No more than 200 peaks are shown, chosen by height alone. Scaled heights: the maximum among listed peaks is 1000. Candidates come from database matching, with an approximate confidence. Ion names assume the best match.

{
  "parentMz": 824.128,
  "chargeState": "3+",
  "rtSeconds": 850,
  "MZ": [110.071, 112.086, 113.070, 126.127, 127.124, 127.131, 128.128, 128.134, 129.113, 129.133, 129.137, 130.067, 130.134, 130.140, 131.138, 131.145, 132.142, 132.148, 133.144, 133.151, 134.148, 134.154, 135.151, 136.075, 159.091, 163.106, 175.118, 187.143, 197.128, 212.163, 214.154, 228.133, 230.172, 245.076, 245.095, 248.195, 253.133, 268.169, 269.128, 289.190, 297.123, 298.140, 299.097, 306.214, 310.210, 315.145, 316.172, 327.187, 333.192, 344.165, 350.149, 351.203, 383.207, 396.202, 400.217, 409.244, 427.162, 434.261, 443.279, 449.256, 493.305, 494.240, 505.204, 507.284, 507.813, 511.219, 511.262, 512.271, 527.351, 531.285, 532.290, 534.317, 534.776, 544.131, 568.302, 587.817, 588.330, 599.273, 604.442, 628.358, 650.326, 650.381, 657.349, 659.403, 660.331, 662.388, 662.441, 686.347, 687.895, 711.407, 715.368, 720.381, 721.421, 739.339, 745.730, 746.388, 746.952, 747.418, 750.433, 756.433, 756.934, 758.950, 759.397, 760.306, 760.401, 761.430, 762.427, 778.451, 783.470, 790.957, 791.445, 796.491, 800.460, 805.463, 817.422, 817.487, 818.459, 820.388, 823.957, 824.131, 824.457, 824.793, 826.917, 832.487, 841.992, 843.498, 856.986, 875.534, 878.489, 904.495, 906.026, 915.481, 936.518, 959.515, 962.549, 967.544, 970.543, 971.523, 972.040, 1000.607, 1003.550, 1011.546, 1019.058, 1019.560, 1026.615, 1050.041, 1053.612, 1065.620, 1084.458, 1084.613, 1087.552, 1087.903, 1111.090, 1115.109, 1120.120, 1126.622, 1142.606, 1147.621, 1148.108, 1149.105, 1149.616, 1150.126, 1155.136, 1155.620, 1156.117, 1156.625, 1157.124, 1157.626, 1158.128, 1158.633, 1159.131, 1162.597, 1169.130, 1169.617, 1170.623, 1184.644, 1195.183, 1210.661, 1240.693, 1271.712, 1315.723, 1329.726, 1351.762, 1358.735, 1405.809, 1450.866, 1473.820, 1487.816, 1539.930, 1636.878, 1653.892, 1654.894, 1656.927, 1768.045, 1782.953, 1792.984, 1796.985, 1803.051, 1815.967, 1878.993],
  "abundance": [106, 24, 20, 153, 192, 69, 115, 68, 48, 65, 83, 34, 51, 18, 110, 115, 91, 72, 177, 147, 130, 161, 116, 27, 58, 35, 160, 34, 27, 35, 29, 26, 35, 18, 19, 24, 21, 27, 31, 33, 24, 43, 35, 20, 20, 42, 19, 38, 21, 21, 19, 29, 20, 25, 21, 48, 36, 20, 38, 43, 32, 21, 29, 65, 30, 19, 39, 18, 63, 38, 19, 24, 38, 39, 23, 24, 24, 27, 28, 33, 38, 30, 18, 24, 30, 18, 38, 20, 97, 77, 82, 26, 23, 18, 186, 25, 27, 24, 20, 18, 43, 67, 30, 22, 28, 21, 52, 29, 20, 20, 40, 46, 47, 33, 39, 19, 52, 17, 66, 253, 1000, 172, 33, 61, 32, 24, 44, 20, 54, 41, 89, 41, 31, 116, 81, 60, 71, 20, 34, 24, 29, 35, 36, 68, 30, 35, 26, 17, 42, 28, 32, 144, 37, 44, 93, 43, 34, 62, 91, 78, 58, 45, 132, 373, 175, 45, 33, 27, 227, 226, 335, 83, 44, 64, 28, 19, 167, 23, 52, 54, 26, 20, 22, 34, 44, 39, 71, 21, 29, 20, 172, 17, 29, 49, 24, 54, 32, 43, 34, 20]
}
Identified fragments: 175.12: y1, 531.29: y4, 660.33: y5, 759.40: y6, 959.52: y8, 1271.71: y11, 1653.89: y14, 1019.06: y17++, 434.26: b1, 817.49: b4, 409.24: b4++, 756.43: b10++, 906.03: b13++, 970.54: b14++, 400.22: y3-NH3, 1126.62: y10-NH3, 720.38: y12-H2O++, 1636.88: y14-NH3, 1792.98: y15-NH3, 800.46: b4-NH3, 449.26: b5-NH3++, 747.42: b10-H2O++, 790.96: b11-H2O++, 791.45: b11-NH3++, 818.46: parent-NH3+++, 824.13: parent+++, 383.21: PVW internal, 511.26: PVWQ internal, 112.09: R-NH3 immonium, 129.11: R immonium, 159.09: W immonium, 126.13: reporter ion, 127.12: reporter ion, 127.13: reporter ion, 128.13: reporter ion, 128.13: reporter ion, 129.13: reporter ion, 129.14: reporter ion, 130.13: reporter ion, 130.14: reporter ion, 131.14: reporter ion, 131.15: reporter ion, 132.14: reporter ion, 132.15: reporter ion, 133.14: reporter ion, 133.15: reporter ion, 134.15: reporter ion, 134.15: reporter ion, 135.15: reporter ion, 532.29: y4 13C, 760.40: y6 13C, 1019.56: y17++ 13C, 1654.89: y14 13C
Putative peptide: (tmtpro)-ENIRPVWQLASLVENIER, probable, 90%
Elemental formula: C104[13C]7H181N29[15N]2O32 | Matched intensity: 32% | Backbone bonds with an ion: 8 of 17 | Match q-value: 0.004 | Protein match: Tripartite motif-containing protein 26 (TRIM26, Q12899)

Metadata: Taxon: Homo sapiens. Sample conditions: run type: fraction series; material: spinal cord tissue; extract: high-pH reversed-phase peptide fraction; fraction: 06. Enzymatic digestion was performed using trypsin. Fragmentation by HCD; spectra measured on Orbitrap Astral.